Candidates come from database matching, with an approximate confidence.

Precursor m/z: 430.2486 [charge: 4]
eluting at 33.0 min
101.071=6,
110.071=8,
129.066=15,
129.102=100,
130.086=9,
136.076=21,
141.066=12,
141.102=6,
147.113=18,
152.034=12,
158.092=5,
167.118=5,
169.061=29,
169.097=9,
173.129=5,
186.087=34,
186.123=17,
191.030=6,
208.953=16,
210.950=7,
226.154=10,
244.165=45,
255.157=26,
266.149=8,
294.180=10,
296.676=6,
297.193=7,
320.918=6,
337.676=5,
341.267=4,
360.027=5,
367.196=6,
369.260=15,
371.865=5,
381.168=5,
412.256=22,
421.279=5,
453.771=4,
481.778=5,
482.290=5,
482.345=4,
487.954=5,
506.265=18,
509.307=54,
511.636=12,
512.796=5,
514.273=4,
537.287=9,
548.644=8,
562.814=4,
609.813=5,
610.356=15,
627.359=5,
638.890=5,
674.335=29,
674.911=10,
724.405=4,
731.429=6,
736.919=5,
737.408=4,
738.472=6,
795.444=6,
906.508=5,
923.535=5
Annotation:
m/z 101.071: Imm-Q
m/z 129.102: y1-H2O
m/z 130.086: y1-NH3
m/z 147.113: y1
m/z 158.092: a2
m/z 169.061: b2-NH3
m/z 186.087: b2
m/z 226.154: y2-H2O
m/z 244.165: y2
m/z 255.157: y5++
m/z 266.149: int. PPA
m/z 296.676: y6-H2O++
m/z 297.193: y3-H2O
m/z 367.196: int. TPPA
m/z 412.256: y4
m/z 453.771: y9++
m/z 487.954: y14+++
m/z 509.307: y5
m/z 511.636: y15+++
m/z 610.356: y6
m/z 638.890: y12++
m/z 731.429: y14++
Candidates:
1) GQANATRIPAKTPPAPK, 0.99
Modified residues: none | Theoretical neutral mass: 1716.9635 Da | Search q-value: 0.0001 | From protein: Microtubule-associated protein tau (MAPT, P10636) | Location: 481-497 | Taxon: Homo sapiens | Precursor neutral mass: 1716.965 Da

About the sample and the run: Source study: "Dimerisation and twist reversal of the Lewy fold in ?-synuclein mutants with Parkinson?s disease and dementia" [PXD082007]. The sample was obtained from Homo sapiens. The sample: material: brain; extract: sarkosyl-insoluble fraction; method: label-free LC-MS/MS, Q Exactive Plus. Protein cleavage by trypsin. Fragmentation | HCD.